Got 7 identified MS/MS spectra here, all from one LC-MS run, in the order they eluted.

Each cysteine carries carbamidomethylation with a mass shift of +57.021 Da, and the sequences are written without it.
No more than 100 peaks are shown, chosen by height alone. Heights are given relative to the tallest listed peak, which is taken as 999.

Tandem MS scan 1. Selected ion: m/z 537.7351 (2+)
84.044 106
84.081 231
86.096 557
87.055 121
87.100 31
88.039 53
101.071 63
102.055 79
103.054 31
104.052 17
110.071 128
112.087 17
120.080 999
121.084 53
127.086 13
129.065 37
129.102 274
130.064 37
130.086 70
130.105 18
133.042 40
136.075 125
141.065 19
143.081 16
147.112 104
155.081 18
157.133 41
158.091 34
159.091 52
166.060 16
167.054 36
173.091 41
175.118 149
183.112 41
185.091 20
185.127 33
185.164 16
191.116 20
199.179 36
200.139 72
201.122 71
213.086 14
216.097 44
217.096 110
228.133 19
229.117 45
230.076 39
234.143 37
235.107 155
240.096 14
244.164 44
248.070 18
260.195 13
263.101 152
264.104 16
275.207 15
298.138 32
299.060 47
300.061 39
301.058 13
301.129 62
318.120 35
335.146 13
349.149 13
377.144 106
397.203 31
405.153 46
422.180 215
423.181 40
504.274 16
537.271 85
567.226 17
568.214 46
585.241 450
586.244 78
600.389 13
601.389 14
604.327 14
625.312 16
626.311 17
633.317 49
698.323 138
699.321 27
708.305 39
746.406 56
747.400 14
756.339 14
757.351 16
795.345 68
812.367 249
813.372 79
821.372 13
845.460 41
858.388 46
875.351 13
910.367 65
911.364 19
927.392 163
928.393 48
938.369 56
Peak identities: 86.10 = imm L/I, 87.06 = imm N, 87.10 = imm L/I M+1, 88.04 = imm D, 112.09 = imm R-NH3, 120.08 = imm F, 121.08 = imm F M+1, 133.04 = imm C(cam), 136.08 = imm Y, 158.09 = y1-NH3, 175.12 = y1, 200.14 = int NL-CO, 228.13 = int NL, 230.08 = int DN, 235.11 = a2, 248.07 = int SC, 263.10 = b2, 264.10 = b2 M+1, 318.12 = y2-NH3, 335.15 = y2, 349.15 = a3, 377.14 = b3, 405.15 = y3-NH3, 422.18 = y3, 423.18 = y3 M+1, 567.23 = y4-H2O, 568.21 = y4-NH3, 585.24 = y4, 586.24 = y4 M+1, 698.32 = y5, 699.32 = y5 M+1, 795.35 = y6-NH3, 812.37 = y6, 813.37 = y6 M+1, 910.37 = y7-NH3, 911.36 = y7-NH3 M+1, 927.39 = y7, 928.39 = y7 M+1
Proposed peptide: FDNLYSCR
Confidence: very high, 99%
Intensity explained: 62%

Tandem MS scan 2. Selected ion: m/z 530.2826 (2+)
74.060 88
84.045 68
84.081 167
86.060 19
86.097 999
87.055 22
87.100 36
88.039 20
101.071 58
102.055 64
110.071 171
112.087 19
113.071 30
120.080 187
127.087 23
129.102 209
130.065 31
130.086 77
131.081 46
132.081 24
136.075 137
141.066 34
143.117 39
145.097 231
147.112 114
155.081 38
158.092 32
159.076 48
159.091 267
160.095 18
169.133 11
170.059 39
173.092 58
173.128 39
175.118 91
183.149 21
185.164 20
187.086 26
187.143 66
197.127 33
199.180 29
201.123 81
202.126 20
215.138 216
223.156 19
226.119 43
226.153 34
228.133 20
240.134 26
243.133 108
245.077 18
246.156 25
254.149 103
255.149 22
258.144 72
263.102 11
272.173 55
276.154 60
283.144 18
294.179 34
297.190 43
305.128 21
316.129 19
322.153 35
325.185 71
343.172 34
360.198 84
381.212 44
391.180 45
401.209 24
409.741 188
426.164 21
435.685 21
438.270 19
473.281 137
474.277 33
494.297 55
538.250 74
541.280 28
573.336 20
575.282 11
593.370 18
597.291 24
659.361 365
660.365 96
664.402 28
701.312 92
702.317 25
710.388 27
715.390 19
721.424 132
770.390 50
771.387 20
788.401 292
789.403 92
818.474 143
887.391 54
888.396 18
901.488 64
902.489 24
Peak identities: 74.06 = imm T, 84.05 = imm E-H2O, 86.10 = imm L/I, 87.06 = imm N, 87.10 = imm L/I M+1, 102.06 = imm E, 112.09 = imm R-NH3, 131.08 = a2, 141.07 = b2-H2O, 158.09 = y1-NH3, 159.08 = b2, 159.09 = imm W, 160.10 = imm W M+1, 175.12 = y1, 246.16 = y2, 254.15 = b3-H2O, 343.17 = y3-NH3, 360.20 = y3, 473.28 = y4, 659.36 = y5, 660.37 = y5 M+1, 770.39 = y6-H2O, 771.39 = y6-H2O M+1, 788.40 = y6, 789.40 = y6 M+1, 901.49 = y7, 902.49 = y7 M+1
Proposed peptide: GTIEWLNAR
Confidence: very high, 99%
Intensity explained: 44%
Likely co-fragmented peptide: LEPGAVISFK (2+), giving 147.11 = y1, 243.13 = b2, 294.18 = y2, 381.21 = y3, 494.30 = y4, 664.40 = y6, 721.42 = y7, 818.47 = y8

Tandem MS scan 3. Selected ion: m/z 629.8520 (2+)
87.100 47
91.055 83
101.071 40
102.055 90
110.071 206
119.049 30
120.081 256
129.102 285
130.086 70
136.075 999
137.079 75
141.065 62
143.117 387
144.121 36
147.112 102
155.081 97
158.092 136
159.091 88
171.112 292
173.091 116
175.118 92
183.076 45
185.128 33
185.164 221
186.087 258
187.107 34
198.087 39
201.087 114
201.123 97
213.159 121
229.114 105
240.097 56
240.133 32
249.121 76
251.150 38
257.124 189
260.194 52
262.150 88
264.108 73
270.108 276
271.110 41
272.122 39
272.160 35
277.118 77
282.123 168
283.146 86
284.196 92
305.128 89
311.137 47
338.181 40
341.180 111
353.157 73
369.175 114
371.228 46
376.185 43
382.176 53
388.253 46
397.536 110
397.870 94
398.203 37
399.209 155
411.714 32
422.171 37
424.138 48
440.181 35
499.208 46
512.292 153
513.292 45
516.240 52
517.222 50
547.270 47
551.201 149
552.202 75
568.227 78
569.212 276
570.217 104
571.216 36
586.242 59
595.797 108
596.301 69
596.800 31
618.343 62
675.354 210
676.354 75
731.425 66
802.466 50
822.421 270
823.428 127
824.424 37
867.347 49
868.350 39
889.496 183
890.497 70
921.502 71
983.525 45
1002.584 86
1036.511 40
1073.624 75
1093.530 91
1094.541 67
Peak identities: 101.07 = imm Q, 102.06 = imm E, 129.10 = y1-H2O, 130.09 = y1-NH3, 147.11 = y1, 158.09 = a2, 186.09 = b2, 240.10 = b3-NH3, 257.12 = b3, 260.19 = y2, 371.23 = y3-NH3, 388.25 = y3, 618.34 = y5, 731.43 = y6, 802.47 = y7, 889.50 = y8, 890.50 = y8 M+1, 1002.58 = y9, 1073.62 = y10
Proposed peptide: NAALSALTEQLK
Confidence: very high, 99%
Intensity explained: 19%

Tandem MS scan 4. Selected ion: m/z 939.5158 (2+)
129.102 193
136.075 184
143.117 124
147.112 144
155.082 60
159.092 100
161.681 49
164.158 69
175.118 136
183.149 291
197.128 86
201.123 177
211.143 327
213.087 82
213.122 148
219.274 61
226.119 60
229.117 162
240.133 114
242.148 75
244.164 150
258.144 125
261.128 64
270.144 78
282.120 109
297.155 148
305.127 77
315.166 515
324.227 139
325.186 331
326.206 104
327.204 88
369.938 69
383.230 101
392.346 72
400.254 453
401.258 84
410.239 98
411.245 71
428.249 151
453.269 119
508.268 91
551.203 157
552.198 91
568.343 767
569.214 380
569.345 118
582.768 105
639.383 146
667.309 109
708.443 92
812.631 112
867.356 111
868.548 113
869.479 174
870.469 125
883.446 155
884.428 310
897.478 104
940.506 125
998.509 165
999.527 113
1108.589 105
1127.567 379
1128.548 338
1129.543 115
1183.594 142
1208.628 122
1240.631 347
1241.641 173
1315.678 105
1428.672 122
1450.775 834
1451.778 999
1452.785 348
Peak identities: 129.10 = y1-H2O, 147.11 = y1, 240.13 = b3-H2O, 244.16 = y2, 258.14 = b3, 297.16 = b4-H2O, 315.17 = b4, 324.23 = int LPL, 325.19 = int PVQ, 400.25 = a5, 401.26 = a5 M+1, 410.24 = b5-H2O, 428.25 = b5, 453.27 = int PLIE, 568.34 = y5, 569.35 = y5 M+1, 639.38 = y6, 869.48 = y8, 998.51 = y9, 1127.57 = y10, 1240.63 = y11, 1241.64 = y11 M+1, 1450.78 = y13, 1451.78 = y13 M+1, 1452.79 = y13 M+2
Proposed peptide: SGLGLPLIEETEAPVQPK
Confidence: very high, 99%
Intensity explained: 53%

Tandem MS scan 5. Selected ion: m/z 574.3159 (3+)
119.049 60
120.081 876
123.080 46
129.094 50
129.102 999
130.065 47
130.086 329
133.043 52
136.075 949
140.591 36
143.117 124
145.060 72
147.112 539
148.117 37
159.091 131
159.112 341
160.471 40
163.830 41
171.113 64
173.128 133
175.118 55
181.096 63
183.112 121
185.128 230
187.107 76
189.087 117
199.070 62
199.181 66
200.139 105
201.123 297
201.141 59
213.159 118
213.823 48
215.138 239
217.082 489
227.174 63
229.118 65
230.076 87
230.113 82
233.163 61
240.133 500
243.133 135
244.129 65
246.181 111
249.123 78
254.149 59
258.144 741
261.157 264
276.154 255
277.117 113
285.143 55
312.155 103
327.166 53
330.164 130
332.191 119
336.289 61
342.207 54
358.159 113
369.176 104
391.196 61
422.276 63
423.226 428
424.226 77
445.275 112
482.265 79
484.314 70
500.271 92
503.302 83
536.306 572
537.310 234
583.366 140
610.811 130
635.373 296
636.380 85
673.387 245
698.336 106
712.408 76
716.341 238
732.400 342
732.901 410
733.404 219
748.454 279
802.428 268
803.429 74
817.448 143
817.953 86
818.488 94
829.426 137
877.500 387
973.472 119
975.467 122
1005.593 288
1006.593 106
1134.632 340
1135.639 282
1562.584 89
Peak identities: 120.08 = imm F, 129.10 = y1-H2O, 130.07 = y2-NH3 2+, 130.09 = y1-NH3, 143.12 = int GL-CO, 145.06 = b2, 147.11 = y1, 148.12 = y1 M+1, 171.11 = int GL, 173.13 = int LS-CO, 183.11 = int LS-H2O, 189.09 = int SE-CO, 199.07 = int SE-H2O, 201.12 = int LS, 213.16 = int IV, 215.14 = int EI-CO, 217.08 = int SE, 233.16 = int LF-CO, 240.13 = b3-H2O, 243.13 = int EI, 249.12 = int FE-CO, 258.14 = b3, 261.16 = int LF, 276.15 = y2, 277.12 = int FE, 312.16 = int LSE-H2O, 327.17 = b4-H2O, 330.16 = int LSE, 423.23 = y3, 424.23 = y3 M+1, 500.27 = int EIEK, 503.30 = y8 2+, 536.31 = y4, 537.31 = y4 M+1, 635.37 = y5, 636.38 = y5 M+1, 698.34 = b7-H2O, 716.34 = b7, 732.40 = y12 2+, 732.90 = y12 2+ M+1, 733.40 = y12 2+ M+2, 748.45 = y6, 817.45 = y14 2+, 817.95 = y14 2+ M+1, 877.50 = y7, 973.47 = b9, 1005.59 = y8, 1006.59 = y8 M+1, 1134.63 = y9, 1135.64 = y9 M+1
Proposed peptide: SGLSEIEKEIVLFEK
Confidence: very high, 99%
Intensity explained: 70%

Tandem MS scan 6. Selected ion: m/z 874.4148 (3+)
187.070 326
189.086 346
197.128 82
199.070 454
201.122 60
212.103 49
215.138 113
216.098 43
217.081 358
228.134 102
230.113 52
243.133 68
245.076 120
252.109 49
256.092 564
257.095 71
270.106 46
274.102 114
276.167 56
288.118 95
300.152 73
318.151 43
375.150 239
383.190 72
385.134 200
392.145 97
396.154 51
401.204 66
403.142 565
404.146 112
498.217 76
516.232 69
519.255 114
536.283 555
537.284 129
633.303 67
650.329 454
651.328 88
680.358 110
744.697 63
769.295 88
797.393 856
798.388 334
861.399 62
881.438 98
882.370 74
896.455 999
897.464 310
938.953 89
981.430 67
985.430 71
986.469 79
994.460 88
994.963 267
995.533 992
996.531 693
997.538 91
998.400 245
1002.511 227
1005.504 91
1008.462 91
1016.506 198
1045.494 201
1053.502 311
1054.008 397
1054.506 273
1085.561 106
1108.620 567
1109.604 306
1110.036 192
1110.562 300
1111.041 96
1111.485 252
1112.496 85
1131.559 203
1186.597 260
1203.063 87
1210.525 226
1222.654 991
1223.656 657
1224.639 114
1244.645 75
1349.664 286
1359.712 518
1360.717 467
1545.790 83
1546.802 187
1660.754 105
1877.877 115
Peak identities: 187.07 = int GE, 189.09 = a2, 197.13 = int IT-H2O, 199.07 = b2-H2O, 212.10 = int NP, 215.14 = int IT, 217.08 = b2, 228.13 = int NI, 230.11 = int TQ, 243.13 = int EI, 252.11 = int HN, 256.09 = b3-H2O, 257.10 = b3-H2O M+1, 270.11 = int TGE-H2O, 274.10 = b3, 276.17 = y2, 288.12 = int TGE, 300.15 = int GEI, 375.15 = a4, 385.13 = b4-H2O, 401.20 = int TGEI, 403.14 = b4, 404.15 = b4 M+1, 498.22 = b5-H2O, 516.23 = b5, 519.26 = y4-NH3, 536.28 = y4, 537.28 = y4 M+1, 633.30 = y5-NH3, 650.33 = y5, 651.33 = y5 M+1, 680.36 = y11 2+, 797.39 = y6, 881.44 = y14 2+, 896.46 = y7, 897.46 = y7 M+1, 938.95 = y15 2+, 986.47 = b17 2+, 994.46 = y16-NH3 2+, 995.53 = y8, 996.53 = y8 M+1, 997.54 = y8 M+2, 1053.50 = y17 2+, 1054.01 = y17 2+ M+1, 1054.51 = y17 2+ M+2, 1108.62 = y9, 1110.04 = y18 2+, 1203.06 = y20 2+, 1222.65 = y10, 1223.66 = y10 M+1, 1359.71 = y11, 1360.72 = y11 M+1, 1545.79 = y12
Proposed peptide: DTGEITQDTDWHNIVVFNPYTR
Confidence: very high, 99%
Intensity explained: 74%

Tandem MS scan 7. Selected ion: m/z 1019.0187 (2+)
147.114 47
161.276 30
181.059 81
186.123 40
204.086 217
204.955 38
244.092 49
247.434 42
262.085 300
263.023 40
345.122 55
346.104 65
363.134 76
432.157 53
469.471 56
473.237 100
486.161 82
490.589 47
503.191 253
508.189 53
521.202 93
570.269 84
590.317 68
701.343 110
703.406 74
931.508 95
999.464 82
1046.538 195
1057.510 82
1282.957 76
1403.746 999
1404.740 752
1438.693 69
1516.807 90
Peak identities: 147.11 = y1, 244.09 = int NE, 262.09 = b2, 345.12 = b3-H2O, 346.10 = b3-NH3, 363.13 = b3, 432.16 = b4-H2O, 473.24 = int PFLD, 503.19 = b5-H2O, 521.20 = b5, 590.32 = y5, 703.41 = y6, 931.51 = y8, 1046.54 = y9, 1403.75 = y12, 1404.74 = y12 M+1, 1516.81 = y13
Proposed peptide: NM[Oxidation]TSAIPFLDVEINEISK
Confidence: very high, 99%
Intensity explained: 73%

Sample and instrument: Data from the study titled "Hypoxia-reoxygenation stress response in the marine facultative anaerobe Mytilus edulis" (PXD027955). Sample organism: Mytilus edulis. The study tests how isolated mitochondria of the blue mussel respond to acute hypoxia-reoxygenation stress (10 min anoxia then 15 min reoxygenation) compared with normoxic controls. Enriched mitochondrial phosphoproteins were analysed by label-free LC-MS/MS in five biological replicates per condition. Recorded for this sample: material: digestive gland mitochondria; extract: phosphoprotein enrichment; treatment: normoxic control. The protease used was trypsin. The mass spectrometer was Q Exactive.